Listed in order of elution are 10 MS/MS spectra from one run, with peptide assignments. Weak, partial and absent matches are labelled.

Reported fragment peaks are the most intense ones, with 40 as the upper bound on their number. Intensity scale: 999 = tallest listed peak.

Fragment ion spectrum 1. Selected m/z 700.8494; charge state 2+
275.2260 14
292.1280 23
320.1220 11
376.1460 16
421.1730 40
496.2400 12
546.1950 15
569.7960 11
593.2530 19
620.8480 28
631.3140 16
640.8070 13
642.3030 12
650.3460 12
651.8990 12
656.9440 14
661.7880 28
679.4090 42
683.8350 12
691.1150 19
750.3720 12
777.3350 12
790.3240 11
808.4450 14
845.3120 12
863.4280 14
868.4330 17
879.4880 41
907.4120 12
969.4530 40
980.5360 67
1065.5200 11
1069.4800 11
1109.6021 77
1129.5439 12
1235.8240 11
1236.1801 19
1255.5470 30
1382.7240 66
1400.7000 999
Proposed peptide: M[+31.9898]KETAEAYLGKK
Confidence: probable
Cleavages seen: 6 of 11 | Taxon: Homo sapiens | Measured neutral mass: 1399.684 Da
Assignments:
| m/z | ion |
|---|---|
| 679.4090 | y6 |
| 808.4450 | y7 |
| 879.4880 | y8 |
| 980.5360 | y9 |
| 292.1280 | b2 |
| 421.1730 | b3 |
| 593.2530 | b5 |
| 1069.4800 | b9 |
| 1400.7000 | prec |

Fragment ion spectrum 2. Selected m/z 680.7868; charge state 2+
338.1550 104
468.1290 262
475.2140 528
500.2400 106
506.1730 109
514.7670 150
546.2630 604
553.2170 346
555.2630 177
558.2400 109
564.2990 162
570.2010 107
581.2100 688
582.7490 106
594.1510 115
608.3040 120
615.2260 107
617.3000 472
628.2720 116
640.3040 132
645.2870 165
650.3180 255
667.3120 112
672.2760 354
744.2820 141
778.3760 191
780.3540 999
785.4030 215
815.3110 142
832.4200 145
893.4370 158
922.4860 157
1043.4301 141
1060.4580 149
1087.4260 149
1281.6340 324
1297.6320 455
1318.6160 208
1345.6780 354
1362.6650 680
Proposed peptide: DAQELYAAGENR + an aluminium ion in place of three protons (+23.958 Da) (site open)
Confidence: possible
Measured neutral mass: 1359.559 Da
Assignments:
| m/z | ion |
|---|---|
| 546.2630 | y5 |
| 617.3000 | y6 |
| 780.3540 | y7 |
| 893.4370 | y8 |
| 468.1290 | b4 |
| 581.2100 | b5 |
| 744.2820 | b6 |
| 815.3110 | b7 |
| 553.2170 | a5 |
| 672.2760 | prec-NH3^2+ |

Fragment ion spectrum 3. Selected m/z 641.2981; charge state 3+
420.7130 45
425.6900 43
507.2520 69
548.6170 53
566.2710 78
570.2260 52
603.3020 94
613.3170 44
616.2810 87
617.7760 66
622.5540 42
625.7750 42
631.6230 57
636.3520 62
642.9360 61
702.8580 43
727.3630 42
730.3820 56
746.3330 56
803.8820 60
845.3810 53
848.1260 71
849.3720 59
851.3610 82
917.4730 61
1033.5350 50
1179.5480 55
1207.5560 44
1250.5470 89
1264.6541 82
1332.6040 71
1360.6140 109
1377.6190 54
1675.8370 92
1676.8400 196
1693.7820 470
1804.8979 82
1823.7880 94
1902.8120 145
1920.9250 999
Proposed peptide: no confident match
Measured neutral mass: 1920.872 Da

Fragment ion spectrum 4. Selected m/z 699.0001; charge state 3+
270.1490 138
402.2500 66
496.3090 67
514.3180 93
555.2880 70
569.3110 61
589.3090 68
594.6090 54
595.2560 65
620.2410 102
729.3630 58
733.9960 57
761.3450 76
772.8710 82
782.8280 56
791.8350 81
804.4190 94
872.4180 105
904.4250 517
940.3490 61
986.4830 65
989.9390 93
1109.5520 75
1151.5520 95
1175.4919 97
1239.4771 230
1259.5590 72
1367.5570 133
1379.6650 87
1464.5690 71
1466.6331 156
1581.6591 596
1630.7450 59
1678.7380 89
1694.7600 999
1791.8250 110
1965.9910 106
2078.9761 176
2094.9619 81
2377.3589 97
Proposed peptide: SSILLDVKPW[+15.9949]DDETDM[+15.9949]AK
Confidence: unlikely
Other candidates: SSILLDVKP[+15.9949]WDDETDM[+15.9949]AK [unlikely]
These differ only in where the modification sits.
Measured neutral mass: 2093.978 Da
Assignments for the first candidate:
| m/z | ion |
|---|---|
| 940.3490 | y8 |
| 1239.4771 | y10 |
| 620.2410 | y10^2+ |
| 1367.5570 | y11 |
| 1466.6331 | y12 |
| 1581.6591 | y13 |
| 1694.7600 | y14 |
| 904.4250 | y15^2+ |
| 514.3180 | b5 |
| 782.8280 | y13-NH3^2+ |
| 1630.7450 | y14-CH4SO |
| 872.4180 | y15-CH4SO^2+ |
| 496.3090 | b5-H2O |
| 569.3110 | b10-H2O^2+ |
| 2094.9619 | prec |

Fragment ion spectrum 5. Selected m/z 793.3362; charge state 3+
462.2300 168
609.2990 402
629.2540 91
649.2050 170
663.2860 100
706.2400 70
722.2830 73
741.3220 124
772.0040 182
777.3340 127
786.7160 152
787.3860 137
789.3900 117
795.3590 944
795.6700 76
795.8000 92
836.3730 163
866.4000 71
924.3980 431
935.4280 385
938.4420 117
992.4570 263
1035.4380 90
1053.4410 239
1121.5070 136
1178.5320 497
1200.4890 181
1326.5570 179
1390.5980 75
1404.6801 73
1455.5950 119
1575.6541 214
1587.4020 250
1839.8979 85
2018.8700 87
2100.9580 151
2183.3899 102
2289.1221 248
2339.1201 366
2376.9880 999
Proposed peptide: AFVHW[+31.9898]YVGEGM[+15.9949]EEGEFSEAR
Confidence: likely
Measured neutral mass: 2376.987 Da
Assignments:
| m/z | ion |
|---|---|
| 462.2300 | y4 |
| 609.2990 | y5 |
| 795.3590 | y7 |
| 924.3980 | y8 |
| 1053.4410 | y9 |
| 1200.4890 | y10 |
| 629.2540 | y11^2+ |
| 722.2830 | y13^2+ |
| 836.3730 | b6 |
| 935.4280 | b7 |
| 992.4570 | b8 |
| 1121.5070 | b9 |
| 1178.5320 | b10 |
| 663.2860 | b11^2+ |
| 1035.4380 | y9-H2O |
| 1390.5980 | b12-CH4SO |
| 772.0040 | prec-CH4SO^3+ |

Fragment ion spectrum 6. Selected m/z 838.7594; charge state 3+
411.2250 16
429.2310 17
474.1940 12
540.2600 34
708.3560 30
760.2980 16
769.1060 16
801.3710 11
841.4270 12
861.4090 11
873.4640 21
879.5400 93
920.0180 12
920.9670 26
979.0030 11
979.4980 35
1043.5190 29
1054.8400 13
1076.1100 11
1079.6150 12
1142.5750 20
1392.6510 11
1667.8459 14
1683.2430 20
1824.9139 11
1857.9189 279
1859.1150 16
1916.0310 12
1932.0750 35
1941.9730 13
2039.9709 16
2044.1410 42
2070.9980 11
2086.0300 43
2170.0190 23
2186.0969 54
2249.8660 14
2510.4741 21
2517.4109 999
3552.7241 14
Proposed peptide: ETVVEVP[+15.9949]QVTWEDIGGLEDVKR
Confidence: unlikely
Other candidates: ETVVEVPQVTW[+15.9949]EDIGGLEDVKR [unlikely]
These differ only in where the modification sits.
Measured neutral mass: 2513.256 Da
Assignments for the first candidate:
| m/z | ion |
|---|---|
| 873.4640 | y8 |
| 1857.9189 | y16 |
| 979.0030 | y17^2+ |
| 2086.0300 | y18 |
| 1043.5190 | y18^2+ |
| 429.2310 | b4 |
| 411.2250 | b4-H2O |
| 540.2600 | b5-H2O |
| 979.4980 | b9-H2O |

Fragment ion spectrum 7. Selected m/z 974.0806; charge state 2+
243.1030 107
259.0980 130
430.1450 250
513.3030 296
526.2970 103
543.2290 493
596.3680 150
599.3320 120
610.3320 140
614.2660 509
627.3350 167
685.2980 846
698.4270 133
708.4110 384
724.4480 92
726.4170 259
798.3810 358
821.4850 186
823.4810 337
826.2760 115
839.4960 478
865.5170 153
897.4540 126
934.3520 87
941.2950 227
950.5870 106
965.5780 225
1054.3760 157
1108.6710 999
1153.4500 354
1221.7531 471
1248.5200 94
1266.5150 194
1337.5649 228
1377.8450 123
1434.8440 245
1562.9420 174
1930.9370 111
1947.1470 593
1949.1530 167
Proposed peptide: VTIAQGGVLP[+15.9949]NIQAVLLPK
Confidence: unlikely
Other candidates: VTIAQGGVLPNIQAVLLP[+15.9949]K [unlikely]
These differ only in where the modification sits.
Measured neutral mass: 1946.147 Da
Assignments for the first candidate:
| m/z | ion |
|---|---|
| 1108.6710 | y10 |
| 1221.7531 | y11 |
| 1377.8450 | y13 |
| 1562.9420 | y15 |
| 513.3030 | b5 |
| 726.4170 | b8 |
| 839.4960 | b9 |
| 865.5170 | y17-NH3^2+ |
| 708.4110 | b8-H2O |
| 821.4850 | b9-H2O |
| 965.5780 | prec-NH3^2+ |

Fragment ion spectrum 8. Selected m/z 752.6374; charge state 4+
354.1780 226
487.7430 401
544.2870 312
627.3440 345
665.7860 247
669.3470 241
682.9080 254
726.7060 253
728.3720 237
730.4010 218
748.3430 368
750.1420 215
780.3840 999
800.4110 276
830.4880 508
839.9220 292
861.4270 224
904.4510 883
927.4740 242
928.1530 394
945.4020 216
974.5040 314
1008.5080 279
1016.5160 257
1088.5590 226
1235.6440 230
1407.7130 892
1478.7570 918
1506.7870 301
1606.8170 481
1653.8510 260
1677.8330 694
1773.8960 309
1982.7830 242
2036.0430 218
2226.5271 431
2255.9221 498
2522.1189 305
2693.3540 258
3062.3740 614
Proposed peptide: LISPESTVM[+15.9949]LLEAQ[+0.9840]AATGGIIDPHRNEK
Confidence: likely
Measured neutral mass: 3006.520 Da
Assignments:
| m/z | ion |
|---|---|
| 1008.5080 | y8 |
| 1235.6440 | y11 |
| 1407.7130 | y13 |
| 1478.7570 | y14 |
| 839.9220 | y16^2+ |
| 904.4510 | y17^2+ |
| 627.3440 | b6 |
| 728.3720 | b7 |
| 974.5040 | b9 |
| 1653.8510 | b16-H2O |

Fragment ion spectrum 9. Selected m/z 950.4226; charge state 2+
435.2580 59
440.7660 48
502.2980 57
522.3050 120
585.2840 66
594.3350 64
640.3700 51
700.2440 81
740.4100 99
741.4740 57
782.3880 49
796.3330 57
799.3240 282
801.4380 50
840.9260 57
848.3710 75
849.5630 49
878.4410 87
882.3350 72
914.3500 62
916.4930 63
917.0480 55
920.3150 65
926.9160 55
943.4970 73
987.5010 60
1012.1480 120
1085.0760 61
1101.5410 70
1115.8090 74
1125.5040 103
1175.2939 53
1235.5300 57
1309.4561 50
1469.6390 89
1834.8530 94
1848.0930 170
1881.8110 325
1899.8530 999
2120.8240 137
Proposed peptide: FGVEQDVDM[+15.9949]VFASFIR with an aluminium ion in place of three protons (+23.958 Da); the site is not settled
Confidence: possible
Measured neutral mass: 1898.831 Da
Assignments:
| m/z | ion |
|---|---|
| 522.3050 | y4 |
| 740.4100 | y6 |
| 1101.5410 | y9 |
| 700.2440 | b6 |
| 799.3240 | b7 |
| 914.3500 | b8 |
| 1899.8530 | prec |

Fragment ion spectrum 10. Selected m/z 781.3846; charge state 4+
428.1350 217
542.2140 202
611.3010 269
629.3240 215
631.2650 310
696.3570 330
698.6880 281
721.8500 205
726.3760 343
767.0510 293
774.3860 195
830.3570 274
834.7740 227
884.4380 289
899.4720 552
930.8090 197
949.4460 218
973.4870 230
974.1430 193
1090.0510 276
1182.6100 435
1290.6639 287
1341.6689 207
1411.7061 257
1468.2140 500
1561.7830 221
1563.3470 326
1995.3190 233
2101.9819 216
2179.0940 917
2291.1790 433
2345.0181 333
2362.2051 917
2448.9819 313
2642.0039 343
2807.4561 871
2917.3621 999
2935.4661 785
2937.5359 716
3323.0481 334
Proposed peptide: SVQNDSQAIAEVLN[+0.9840]QLKDM[+15.9949]LANFRGSEK
Confidence: unlikely
Other candidates: SVQNDSQAIAEVLNQ[+0.9840]LKDM[+15.9949]LANFRGSEK [unlikely]; SVQNDSQAIAEVLNQLKDM[+15.9949]LAN[+0.9840]FRGSEK [unlikely]
These differ only in where the modification sits.
Measured neutral mass: 3121.509 Da
Assignments for the first candidate:
| m/z | ion |
|---|---|
| 1411.7061 | y12 |
| 884.4380 | y15^2+ |
| 1182.6100 | y21^2+ |
| 631.2650 | b6 |
| 830.3570 | b8 |
| 2101.9819 | b19 |

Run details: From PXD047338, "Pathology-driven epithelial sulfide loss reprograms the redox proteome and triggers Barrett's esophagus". The sample was sourced from Homo sapiens. Sample details: material: esophageal biopsy. Digestion of the proteins employed trypsin. The mass spectrometer used for acquisition was timsTOF Pro 2.